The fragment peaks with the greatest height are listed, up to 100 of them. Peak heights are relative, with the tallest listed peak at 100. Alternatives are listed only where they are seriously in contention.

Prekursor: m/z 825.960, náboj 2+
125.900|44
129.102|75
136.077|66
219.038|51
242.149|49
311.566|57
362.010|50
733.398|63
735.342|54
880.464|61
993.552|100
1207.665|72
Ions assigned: y(1)-18 (129.102), b(3) (242.149), y(6) (733.398), y(7) (880.464), y(8) (993.552), y(10) (1207.665)
First choice: AAVMATLLFPGREFK (90%)
PTMs: none | Theoretical neutral mass: 1649.8963 Da | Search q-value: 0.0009 | Source protein: Methylthioribulose-1-phosphate dehydratase (APIP, Q96GX9) | Residues: 120-134 | Stretches of unproven order: A1-V3, M4-A5, T6-L7, P10-K15

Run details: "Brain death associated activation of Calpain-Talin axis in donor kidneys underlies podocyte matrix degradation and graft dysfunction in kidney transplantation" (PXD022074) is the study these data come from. Sample: Homo sapiens. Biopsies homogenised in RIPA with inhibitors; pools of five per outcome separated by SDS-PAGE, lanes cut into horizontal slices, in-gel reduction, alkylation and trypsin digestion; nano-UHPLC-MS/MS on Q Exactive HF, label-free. Conditions of this sample: run type: fraction series; material: kidney cortex biopsy, pooled; fraction: gel slice 17. The digesting enzyme was trypsin. Data were collected on Q Exactive HF.